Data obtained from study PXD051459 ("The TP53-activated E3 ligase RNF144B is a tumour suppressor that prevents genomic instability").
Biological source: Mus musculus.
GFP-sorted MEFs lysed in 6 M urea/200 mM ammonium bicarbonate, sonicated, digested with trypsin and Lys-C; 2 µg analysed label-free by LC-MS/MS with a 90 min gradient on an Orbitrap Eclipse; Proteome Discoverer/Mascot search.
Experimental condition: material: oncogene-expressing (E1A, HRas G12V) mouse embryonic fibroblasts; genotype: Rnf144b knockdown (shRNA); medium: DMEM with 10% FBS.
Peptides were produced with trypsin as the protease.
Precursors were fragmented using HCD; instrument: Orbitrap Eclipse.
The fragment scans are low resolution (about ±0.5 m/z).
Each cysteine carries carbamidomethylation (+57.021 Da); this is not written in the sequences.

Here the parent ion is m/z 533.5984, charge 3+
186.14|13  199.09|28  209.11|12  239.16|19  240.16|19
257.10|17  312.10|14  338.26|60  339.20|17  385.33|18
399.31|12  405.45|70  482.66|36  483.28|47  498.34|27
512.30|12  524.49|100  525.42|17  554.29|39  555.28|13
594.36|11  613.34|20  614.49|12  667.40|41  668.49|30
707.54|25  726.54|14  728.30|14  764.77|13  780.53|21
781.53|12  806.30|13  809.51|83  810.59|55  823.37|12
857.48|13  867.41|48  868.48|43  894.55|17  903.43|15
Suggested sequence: ANLLHFPSAQEEDK
ID confidence: strong
Competing matches: none close
Modifications: none; Chemical formula: C70H107N19O24; Monoisotopic mass: 1597.7736 Da; Precursor error: -0.2 ppm; Explained intensity: 8%; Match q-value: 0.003; Observed mass: 1597.773 Da; Residues whose order the peaks leave open: H5-F6, S8-K14
Peak labels: 186.14: b2; 594.36: y10²⁺; 707.54: y12²⁺; 764.77: y13²⁺; 806.30: y7; 903.43: y8